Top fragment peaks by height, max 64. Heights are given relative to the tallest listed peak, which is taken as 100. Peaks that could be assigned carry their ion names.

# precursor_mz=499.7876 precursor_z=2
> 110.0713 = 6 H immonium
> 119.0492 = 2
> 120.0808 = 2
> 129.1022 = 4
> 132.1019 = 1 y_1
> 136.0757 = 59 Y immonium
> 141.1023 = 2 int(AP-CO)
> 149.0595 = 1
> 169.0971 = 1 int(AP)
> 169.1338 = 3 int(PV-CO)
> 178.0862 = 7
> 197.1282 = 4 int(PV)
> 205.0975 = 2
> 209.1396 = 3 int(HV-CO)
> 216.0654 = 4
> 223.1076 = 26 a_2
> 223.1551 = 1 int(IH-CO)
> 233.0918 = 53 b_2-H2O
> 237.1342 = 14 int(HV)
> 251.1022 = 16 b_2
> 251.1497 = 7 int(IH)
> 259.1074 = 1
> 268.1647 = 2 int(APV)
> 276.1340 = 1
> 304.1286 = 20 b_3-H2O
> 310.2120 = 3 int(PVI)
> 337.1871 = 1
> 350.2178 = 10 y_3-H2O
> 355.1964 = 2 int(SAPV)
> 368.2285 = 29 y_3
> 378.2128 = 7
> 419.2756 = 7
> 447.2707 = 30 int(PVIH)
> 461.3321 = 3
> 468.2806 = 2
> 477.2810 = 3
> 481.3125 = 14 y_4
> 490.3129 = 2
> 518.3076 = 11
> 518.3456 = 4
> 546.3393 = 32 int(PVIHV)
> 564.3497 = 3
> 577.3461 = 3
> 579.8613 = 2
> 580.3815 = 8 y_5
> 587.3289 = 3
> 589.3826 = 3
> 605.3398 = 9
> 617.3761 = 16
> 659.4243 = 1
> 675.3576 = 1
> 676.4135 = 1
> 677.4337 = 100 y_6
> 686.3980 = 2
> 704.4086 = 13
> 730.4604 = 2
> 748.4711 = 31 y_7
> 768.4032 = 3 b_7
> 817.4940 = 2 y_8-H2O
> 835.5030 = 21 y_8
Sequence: YSAPVIHVL
Certainty: firm
Lower-ranked matches: none found
Elemental formula: C48H75N11O12
Monoisotopic mass: 997.5597 Da
Precursor error: +1.0 ppm
Intensity explained: 81%
Bonds covered: 8 of 8
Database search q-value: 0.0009
Taxon: Homo sapiens
Residues the ladder does not order: none

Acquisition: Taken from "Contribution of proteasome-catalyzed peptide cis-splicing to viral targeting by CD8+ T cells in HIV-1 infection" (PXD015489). This sample is of Homo sapiens origin. Experimental condition: strain: CD4.221 HLA-C*03:03 transfectant; material: B cell line cells; treatment: HIV-1 NL4-3 infection; extract: HLA class I-bound peptides (W6/32 immunoprecipitation). The workflow contained no protease digestion step. Which instrument? Orbitrap Fusion Lumos.